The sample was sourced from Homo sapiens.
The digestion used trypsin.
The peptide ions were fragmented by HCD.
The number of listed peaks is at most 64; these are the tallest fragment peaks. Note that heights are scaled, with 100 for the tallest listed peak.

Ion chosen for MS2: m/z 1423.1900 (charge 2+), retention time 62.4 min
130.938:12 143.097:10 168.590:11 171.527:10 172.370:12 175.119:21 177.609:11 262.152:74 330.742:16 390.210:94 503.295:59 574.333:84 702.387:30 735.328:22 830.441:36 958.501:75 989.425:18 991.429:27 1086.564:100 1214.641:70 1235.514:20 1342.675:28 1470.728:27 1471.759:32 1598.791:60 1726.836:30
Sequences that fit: {"LSYDQQQQQQQQQQQQQQALQSR": 0.99}
Modified residues: none; Chemical formula: C115H185N41O44; Calculated mass: 2844.3499 Da; Precursor mass error: +5.5 ppm; Intensity explained: 85%; Backbone bonds with an ion: 16 of 22; Source protein: Retinoic acid-induced protein 1 (RAI1, Q7Z5J4); Location: 274-296; Species: Homo sapiens; Measured neutral mass: 2844.365 Da
Assigned peaks:
- 175.119: y1
- 262.152: y2
- 390.210: y3
- 503.295: y4
- 574.333: y5
- 702.387: y6
- 735.328: b6
- 830.441: y7
- 958.501: y8
- 991.429: b8
- 1086.564: y9
- 1214.641: y10
- 1342.675: y11
- 1470.728: y12
- 1598.791: y13
- 1726.836: y14